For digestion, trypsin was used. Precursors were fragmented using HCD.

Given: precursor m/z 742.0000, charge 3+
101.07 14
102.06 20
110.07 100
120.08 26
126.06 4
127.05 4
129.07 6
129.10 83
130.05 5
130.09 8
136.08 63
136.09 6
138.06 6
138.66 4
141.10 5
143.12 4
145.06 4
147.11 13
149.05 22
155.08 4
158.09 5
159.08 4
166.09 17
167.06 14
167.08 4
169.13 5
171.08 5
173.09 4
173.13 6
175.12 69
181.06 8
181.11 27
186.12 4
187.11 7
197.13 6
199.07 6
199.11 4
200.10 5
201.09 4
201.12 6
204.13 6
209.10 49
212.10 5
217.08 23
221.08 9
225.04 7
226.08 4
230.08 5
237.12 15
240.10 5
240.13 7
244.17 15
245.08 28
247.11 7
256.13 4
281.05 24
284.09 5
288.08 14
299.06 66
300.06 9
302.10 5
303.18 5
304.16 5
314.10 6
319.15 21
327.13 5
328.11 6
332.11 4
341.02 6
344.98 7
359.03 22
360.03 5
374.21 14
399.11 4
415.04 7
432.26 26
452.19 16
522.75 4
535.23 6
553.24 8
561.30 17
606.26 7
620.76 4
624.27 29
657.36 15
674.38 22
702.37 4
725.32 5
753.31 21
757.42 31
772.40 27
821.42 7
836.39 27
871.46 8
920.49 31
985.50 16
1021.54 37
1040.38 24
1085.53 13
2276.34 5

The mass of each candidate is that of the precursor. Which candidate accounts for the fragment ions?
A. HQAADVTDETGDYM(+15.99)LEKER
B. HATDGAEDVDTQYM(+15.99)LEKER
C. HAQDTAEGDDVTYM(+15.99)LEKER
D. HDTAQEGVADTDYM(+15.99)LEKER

Best fit: C
Matching b and y ions: 7 for A, 10 for B, 15 for C and 10 for D.

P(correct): 99%
What each peak is: 110.07 (immonium H) | 175.12 (y1) | 136.08 (immonium Y) | 209.10 (b2) | 920.49 (y7-CH4SO) | 757.42 (y6-CH4SO) | 624.27 (b6) | 181.11 (a2) | 836.39 (y14^2) | 432.26 (y3) | 1040.38 (b10) | 217.08 (internal-DT) | 674.38 (y5) | 319.15 (b3-H2O) | 753.31 (b7) | 102.06 (immonium E) | 561.30 (y4) | 452.19 (b4) | 657.36 (y5-NH3) | 288.08 (internal-GDD) | 101.07 (immonium Q) | 1085.53 (y8) | 553.24 (b5) | 606.26 (b6-H2O) | 821.42 (y6) | 535.23 (b5-H2O) | 199.07 (internal-DT-H2O) | 201.12 (internal-VT) | 173.13 (internal-VT-CO) | 200.10 (internal-AQ) | 284.09 (internal-EGD-H2O) | 725.32 (a7) | 302.10 (internal-EGD) | 158.09 (y1-NH3) | 304.16 (y2) | 201.09 (internal-AE) | 173.09 (internal-TA) | 620.76 (b12^2) | 155.08 (internal-TA-H2O)